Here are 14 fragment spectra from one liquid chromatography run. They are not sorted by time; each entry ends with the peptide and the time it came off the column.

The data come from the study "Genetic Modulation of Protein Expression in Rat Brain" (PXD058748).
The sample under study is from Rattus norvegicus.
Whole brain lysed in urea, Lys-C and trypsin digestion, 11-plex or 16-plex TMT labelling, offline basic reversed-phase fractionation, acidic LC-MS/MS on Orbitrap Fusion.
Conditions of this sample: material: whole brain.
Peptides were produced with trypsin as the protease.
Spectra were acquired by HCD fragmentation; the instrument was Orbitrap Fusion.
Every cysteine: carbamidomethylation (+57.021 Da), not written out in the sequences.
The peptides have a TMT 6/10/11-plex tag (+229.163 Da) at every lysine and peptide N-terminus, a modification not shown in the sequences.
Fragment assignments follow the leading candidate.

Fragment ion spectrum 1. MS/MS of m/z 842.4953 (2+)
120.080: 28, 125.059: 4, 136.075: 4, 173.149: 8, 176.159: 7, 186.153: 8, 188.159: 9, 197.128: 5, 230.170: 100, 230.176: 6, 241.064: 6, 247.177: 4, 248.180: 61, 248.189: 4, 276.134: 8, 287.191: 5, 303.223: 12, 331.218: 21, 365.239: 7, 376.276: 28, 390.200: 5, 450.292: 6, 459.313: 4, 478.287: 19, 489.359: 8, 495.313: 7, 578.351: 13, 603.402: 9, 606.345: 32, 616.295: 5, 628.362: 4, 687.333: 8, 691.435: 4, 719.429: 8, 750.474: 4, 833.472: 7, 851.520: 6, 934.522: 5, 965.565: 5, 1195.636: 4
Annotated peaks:
m/z 376.276: y1
m/z 489.359: y2
m/z 603.402: y3
m/z 750.474: y4
m/z 851.520: y5
m/z 965.565: y6
m/z 331.218: b1
m/z 478.287: b2
m/z 606.345: b3
m/z 719.429: b4
m/z 833.472: b5
m/z 934.522: b6
m/z 1195.636: b8
m/z 303.223: a1
m/z 450.292: a2
m/z 578.351: a3
m/z 691.435: a4
m/z 276.134: int FQ
m/z 120.080: immonium F
m/z 230.170: whole tag
Match: TFQINTFNLK
Posterior probability: 99%
tR = 47.3 min

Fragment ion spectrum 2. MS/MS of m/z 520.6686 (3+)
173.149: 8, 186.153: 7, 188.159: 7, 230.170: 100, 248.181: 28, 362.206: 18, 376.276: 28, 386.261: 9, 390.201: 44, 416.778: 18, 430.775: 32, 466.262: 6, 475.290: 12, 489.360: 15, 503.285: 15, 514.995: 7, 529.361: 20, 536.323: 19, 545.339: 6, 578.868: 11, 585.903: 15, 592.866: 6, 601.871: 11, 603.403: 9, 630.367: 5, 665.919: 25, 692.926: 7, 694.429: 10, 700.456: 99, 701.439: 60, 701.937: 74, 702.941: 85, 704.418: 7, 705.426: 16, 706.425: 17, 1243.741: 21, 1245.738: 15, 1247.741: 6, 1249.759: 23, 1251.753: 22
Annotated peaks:
m/z 376.276: y1
m/z 489.360: y2
m/z 603.403: y3
m/z 700.456: y4
m/z 529.361: y5²⁺
m/z 585.903: y6²⁺
m/z 390.201: b1
m/z 503.285: b2
m/z 430.775: b3²⁺
m/z 536.323: b5²⁺
m/z 592.866: b6²⁺
m/z 362.206: a1
m/z 475.290: a2
m/z 514.995: precursor-NH3³⁺
m/z 230.170: whole tag
Match: CIKPNLK
Posterior probability: 99%
tR = 23.8 min

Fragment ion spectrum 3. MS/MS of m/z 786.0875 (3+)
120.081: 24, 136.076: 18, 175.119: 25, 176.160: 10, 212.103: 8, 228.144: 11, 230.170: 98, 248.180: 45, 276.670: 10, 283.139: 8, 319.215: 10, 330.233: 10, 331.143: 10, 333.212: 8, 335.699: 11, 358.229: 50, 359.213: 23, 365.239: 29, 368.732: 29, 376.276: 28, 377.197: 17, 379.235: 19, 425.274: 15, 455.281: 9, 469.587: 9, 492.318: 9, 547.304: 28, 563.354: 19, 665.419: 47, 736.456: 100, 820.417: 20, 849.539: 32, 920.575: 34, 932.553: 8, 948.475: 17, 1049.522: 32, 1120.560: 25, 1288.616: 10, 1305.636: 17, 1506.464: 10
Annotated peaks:
m/z 175.119: y1
m/z 377.197: y3
m/z 547.304: y5
m/z 820.417: y7
m/z 948.475: y8
m/z 1049.522: y9
m/z 1120.560: y10
m/z 1305.636: y12
m/z 358.229: b1
m/z 455.281: b2
m/z 665.419: b4
m/z 736.456: b5
m/z 849.539: b6
m/z 920.575: b7
m/z 228.144: y2-H2O
m/z 1288.616: y12-NH3
m/z 330.233: a1
m/z 331.143: int CLG
m/z 379.235: int PPLA
m/z 492.318: int PPLAL
m/z 563.354: int PPLALA
m/z 230.170: whole tag
Match: QPPLALAMGQATQCLGLMAR
Posterior probability: 99%
tR = 60.9 min

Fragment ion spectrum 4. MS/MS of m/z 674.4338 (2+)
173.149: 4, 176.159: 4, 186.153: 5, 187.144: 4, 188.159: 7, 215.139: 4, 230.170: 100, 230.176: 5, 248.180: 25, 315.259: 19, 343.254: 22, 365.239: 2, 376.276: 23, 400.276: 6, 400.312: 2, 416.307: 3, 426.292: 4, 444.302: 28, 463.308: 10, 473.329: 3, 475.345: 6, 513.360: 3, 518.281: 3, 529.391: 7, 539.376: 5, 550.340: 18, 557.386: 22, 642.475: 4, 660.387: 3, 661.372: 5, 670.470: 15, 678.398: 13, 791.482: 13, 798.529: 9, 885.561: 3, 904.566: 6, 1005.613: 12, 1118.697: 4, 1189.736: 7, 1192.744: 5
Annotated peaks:
m/z 376.276: y1
m/z 463.308: y2
m/z 550.340: y3
m/z 678.398: y4
m/z 791.482: y5
m/z 904.566: y6
m/z 1005.613: y7
m/z 343.254: b1
m/z 444.302: b2
m/z 557.386: b3
m/z 670.470: b4
m/z 798.529: b5
m/z 885.561: b6
m/z 660.387: y4-H2O
m/z 661.372: y4-NH3
m/z 426.292: b2-H2O
m/z 539.376: b3-H2O
m/z 315.259: a1
m/z 416.307: a2
m/z 529.391: a3
m/z 642.475: a4
m/z 187.144: int TL-CO
m/z 215.139: int TL
m/z 230.170: whole tag
Match: ITLLQSSK
Posterior probability: 99%
tR = 35.3 min

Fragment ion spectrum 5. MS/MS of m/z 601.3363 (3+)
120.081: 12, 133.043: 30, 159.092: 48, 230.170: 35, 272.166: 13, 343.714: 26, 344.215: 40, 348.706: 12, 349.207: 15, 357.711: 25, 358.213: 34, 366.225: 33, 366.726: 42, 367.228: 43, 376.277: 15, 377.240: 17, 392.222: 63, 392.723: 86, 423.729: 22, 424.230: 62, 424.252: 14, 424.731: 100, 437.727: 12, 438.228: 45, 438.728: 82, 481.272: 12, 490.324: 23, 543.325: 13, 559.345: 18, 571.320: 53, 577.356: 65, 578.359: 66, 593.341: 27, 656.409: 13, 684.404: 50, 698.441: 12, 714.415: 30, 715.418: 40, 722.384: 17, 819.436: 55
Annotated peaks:
m/z 593.341: y5
m/z 722.384: y6
m/z 819.436: y7
m/z 367.228: b1
m/z 424.252: b2
m/z 571.320: b3
m/z 684.404: b4
m/z 543.325: a3
m/z 656.409: a4
m/z 120.081: immonium F
m/z 159.092: immonium W
m/z 230.170: whole tag
Match: HGFLWLPEGFTLR
Posterior probability: 99%
tR = 56.3 min

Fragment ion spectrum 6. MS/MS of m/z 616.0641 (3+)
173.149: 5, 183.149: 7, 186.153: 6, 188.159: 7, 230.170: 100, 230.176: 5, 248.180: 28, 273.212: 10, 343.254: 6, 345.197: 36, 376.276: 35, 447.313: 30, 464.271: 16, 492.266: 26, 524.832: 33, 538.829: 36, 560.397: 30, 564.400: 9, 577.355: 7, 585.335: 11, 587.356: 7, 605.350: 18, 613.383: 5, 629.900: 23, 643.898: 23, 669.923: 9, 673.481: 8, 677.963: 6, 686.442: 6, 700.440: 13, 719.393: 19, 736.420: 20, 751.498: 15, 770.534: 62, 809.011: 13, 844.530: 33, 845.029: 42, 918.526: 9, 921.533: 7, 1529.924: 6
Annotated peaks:
m/z 376.276: y1
m/z 447.313: y2
m/z 560.397: y3
m/z 673.481: y4
m/z 770.534: y5
m/z 564.400: y6²⁺
m/z 677.963: y8²⁺
m/z 751.498: y9²⁺
m/z 345.197: b1
m/z 492.266: b2
m/z 605.350: b3
m/z 719.393: b4
m/z 538.829: b5²⁺
m/z 587.356: b6²⁺
m/z 643.898: b7²⁺
m/z 700.440: b8²⁺
m/z 464.271: a2
m/z 577.355: a3
m/z 230.170: whole tag
Match: DFINKPILAK
Posterior probability: 99%
tR = 38.5 min

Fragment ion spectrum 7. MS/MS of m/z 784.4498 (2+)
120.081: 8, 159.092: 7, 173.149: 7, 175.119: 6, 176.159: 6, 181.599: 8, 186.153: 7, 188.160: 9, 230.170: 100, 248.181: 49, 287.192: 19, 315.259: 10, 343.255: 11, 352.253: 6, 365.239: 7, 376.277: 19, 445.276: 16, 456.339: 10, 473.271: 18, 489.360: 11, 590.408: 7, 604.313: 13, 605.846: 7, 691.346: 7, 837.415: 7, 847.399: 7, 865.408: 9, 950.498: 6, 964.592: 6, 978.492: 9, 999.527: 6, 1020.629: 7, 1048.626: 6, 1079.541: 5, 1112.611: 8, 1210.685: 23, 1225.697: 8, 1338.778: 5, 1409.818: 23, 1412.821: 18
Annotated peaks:
m/z 376.277: y1
m/z 489.360: y2
m/z 590.408: y3
m/z 964.592: y7
m/z 287.192: b1
m/z 473.271: b2
m/z 604.313: b3
m/z 691.346: b4
m/z 865.408: b6
m/z 978.492: b7
m/z 1079.541: b8
m/z 847.399: b6-H2O
m/z 445.276: a2
m/z 837.415: a6
m/z 950.498: a7
m/z 159.092: immonium W
m/z 230.170: whole tag
Match: GWMSSSLTLK
Posterior probability: 99%
tR = 44.5 min

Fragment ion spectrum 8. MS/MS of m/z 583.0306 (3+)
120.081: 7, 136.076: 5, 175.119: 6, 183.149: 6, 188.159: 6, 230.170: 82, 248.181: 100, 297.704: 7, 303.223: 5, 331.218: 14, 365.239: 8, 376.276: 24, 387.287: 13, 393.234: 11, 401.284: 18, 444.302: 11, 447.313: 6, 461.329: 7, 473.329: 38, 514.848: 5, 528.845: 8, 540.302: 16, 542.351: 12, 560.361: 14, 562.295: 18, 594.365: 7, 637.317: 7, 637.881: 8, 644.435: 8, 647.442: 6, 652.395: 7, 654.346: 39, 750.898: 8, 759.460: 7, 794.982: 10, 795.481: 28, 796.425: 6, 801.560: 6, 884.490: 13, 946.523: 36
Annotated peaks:
m/z 376.276: y1
m/z 473.329: y2
m/z 560.361: y3
m/z 946.523: y7
m/z 652.395: y8²⁺
m/z 331.218: b1
m/z 444.302: b2
m/z 801.560: b3
m/z 401.284: b3²⁺
m/z 528.845: b6²⁺
m/z 594.365: b7²⁺
m/z 637.881: b8²⁺
m/z 542.351: y3-H2O
m/z 303.223: a1
m/z 230.170: whole tag
Match: TLKPGTMSPK
Posterior probability: 99%
tR = 23.5 min

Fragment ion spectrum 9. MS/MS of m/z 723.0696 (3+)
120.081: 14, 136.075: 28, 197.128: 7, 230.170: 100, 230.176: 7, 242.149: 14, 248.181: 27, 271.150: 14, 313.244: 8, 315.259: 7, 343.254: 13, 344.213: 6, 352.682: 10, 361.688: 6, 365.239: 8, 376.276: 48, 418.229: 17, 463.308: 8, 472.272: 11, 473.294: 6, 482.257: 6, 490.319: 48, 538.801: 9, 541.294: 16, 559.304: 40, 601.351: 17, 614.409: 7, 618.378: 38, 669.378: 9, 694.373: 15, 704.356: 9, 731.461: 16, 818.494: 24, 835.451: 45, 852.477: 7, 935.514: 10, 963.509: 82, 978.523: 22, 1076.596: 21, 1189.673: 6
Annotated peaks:
m/z 376.276: y1
m/z 490.319: y2
m/z 618.378: y3
m/z 731.461: y4
m/z 818.494: y5
m/z 978.523: y6
m/z 344.213: b1
m/z 472.272: b2
m/z 559.304: b3
m/z 835.451: b5
m/z 963.509: b6
m/z 1076.596: b7
m/z 1189.673: b8
m/z 473.294: y2-NH3
m/z 601.351: y3-NH3
m/z 541.294: b3-H2O
m/z 704.356: b4-H2O
m/z 935.514: a6
m/z 242.149: int LQ
m/z 136.075: immonium Y
m/z 230.170: whole tag
Match: NQSYLQLLCSLQNK
Posterior probability: 99%
tR = 54.6 min

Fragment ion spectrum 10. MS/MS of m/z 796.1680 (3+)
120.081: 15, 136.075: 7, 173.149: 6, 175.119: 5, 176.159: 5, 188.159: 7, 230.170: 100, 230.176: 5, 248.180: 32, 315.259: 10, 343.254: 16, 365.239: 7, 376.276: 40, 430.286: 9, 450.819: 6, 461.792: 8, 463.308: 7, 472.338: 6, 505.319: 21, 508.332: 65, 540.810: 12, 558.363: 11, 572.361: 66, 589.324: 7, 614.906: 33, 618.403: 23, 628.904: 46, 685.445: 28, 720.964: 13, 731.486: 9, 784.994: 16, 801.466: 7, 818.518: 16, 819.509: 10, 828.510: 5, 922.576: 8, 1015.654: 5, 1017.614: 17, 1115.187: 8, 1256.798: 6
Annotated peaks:
m/z 376.276: y1
m/z 505.319: y2
m/z 618.403: y3
m/z 731.486: y4
m/z 818.518: y5
m/z 1017.614: y7
m/z 343.254: b1
m/z 430.286: b2
m/z 450.819: b4²⁺
m/z 1015.654: b5
m/z 508.332: b5²⁺
m/z 572.361: b6²⁺
m/z 1256.798: b7
m/z 628.904: b7²⁺
m/z 685.445: b8²⁺
m/z 720.964: b9²⁺
m/z 784.994: b10²⁺
m/z 828.510: b11²⁺
m/z 819.509: b11-H2O²⁺
m/z 315.259: a1
m/z 230.170: whole tag
Match: LSLKDQLIAQSLLEK
Posterior probability: 99%
tR = 53.4 min

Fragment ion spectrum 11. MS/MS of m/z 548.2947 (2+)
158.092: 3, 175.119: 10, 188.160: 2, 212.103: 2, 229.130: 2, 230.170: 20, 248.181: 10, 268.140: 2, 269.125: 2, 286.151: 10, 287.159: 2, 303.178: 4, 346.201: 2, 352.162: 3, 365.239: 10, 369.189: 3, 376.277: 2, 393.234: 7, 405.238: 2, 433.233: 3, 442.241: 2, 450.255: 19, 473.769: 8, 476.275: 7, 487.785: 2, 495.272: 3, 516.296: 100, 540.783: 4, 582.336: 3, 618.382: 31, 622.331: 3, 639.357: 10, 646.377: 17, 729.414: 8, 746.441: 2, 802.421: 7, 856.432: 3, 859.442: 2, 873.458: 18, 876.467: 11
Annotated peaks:
m/z 175.119: y1
m/z 303.178: y2
m/z 393.234: b1
m/z 450.255: b2
m/z 646.377: b4
m/z 158.092: y1-NH3
m/z 286.151: y2-NH3
m/z 582.336: y5-CH4SO
m/z 639.357: y6-CH4SO
m/z 729.414: b5-CH4SO
m/z 365.239: a1
m/z 618.382: a4
m/z 516.296: precursor-CH4SO²⁺
m/z 230.170: whole tag
Match: YGPVM[Oxidation]QR
Posterior probability: 99%
tR = 14.4 min

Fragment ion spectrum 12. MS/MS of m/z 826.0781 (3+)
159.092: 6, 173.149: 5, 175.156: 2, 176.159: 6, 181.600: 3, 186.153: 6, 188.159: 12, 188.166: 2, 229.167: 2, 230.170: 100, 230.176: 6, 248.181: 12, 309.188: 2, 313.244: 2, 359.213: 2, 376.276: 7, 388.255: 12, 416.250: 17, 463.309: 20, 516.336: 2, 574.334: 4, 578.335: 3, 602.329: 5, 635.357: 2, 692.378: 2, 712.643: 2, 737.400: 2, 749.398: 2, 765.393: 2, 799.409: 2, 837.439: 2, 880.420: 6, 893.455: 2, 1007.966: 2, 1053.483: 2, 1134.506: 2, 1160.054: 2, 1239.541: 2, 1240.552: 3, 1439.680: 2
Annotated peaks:
m/z 376.276: y1
m/z 463.309: y2
m/z 578.335: y3
m/z 635.357: y4
m/z 692.378: y5
m/z 749.398: y6
m/z 893.455: y8
m/z 1053.483: y9
m/z 1239.541: y11
m/z 416.250: b1
m/z 602.329: b2
m/z 765.393: b3
m/z 880.420: b4
m/z 388.255: a1
m/z 574.334: a2
m/z 737.400: a3
m/z 159.092: immonium W
m/z 230.170: whole tag
Match: WWYDKGECGSGGGDSK
Posterior probability: 99%
tR = 34.5 min

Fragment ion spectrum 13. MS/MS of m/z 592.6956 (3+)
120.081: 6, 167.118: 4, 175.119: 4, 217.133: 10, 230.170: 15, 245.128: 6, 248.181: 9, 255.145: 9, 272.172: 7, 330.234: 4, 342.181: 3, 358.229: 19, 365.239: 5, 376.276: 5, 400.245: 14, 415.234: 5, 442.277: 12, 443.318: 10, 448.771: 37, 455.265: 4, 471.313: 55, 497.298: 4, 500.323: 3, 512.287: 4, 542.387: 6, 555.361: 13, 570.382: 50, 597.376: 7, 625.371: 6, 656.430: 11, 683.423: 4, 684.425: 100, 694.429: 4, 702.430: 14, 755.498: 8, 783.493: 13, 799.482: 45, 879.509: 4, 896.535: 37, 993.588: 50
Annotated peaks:
m/z 175.119: y1
m/z 272.172: y2
m/z 442.277: y4
m/z 555.361: y5
m/z 702.430: y6
m/z 799.482: y7
m/z 400.245: y7²⁺
m/z 896.535: y8
m/z 448.771: y8²⁺
m/z 993.588: y9
m/z 497.298: y9²⁺
m/z 358.229: b2
m/z 471.313: b3
m/z 570.382: b4
m/z 684.425: b5
m/z 783.493: b6
m/z 255.145: y2-NH3
m/z 879.509: y8-NH3
m/z 330.234: a2
m/z 443.318: a3
m/z 542.387: a4
m/z 656.430: a5
m/z 755.498: a6
m/z 217.133: int PF-CO
m/z 245.128: int PF
m/z 342.181: int PPF
m/z 415.234: int PFLG
m/z 455.265: int PPFL
m/z 512.287: int PPFLG
m/z 625.371: int PPFLGL
m/z 120.081: immonium F
m/z 230.170: whole tag
Match: GALVNVPPPFLGLPR
Posterior probability: 99%
tR = 53.7 min

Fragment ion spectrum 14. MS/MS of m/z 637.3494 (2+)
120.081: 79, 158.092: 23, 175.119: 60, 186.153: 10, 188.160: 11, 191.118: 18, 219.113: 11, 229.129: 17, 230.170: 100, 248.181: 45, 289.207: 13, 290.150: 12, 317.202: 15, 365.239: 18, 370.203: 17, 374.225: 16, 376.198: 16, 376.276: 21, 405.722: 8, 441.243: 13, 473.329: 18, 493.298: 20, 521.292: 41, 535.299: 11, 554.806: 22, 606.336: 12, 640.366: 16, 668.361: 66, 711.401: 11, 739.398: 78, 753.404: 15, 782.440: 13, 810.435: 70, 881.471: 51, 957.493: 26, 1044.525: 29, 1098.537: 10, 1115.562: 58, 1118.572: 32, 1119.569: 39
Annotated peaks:
m/z 175.119: y1
m/z 535.299: y5
m/z 606.336: y6
m/z 753.404: y7
m/z 957.493: y9
m/z 317.202: b1
m/z 374.225: b2
m/z 521.292: b3
m/z 668.361: b4
m/z 739.398: b5
m/z 810.435: b6
m/z 881.471: b7
m/z 158.092: y1-NH3
m/z 229.129: y2-NH3
m/z 376.198: y3-NH3
m/z 289.207: a1
m/z 493.298: a3
m/z 640.366: a4
m/z 711.401: a5
m/z 782.440: a6
m/z 191.118: int FA-CO
m/z 219.113: int FA
m/z 290.150: int FAA
m/z 120.081: immonium F
m/z 230.170: whole tag
Match: SGFFAAAFAR
Posterior probability: 99%
tR = 44.9 min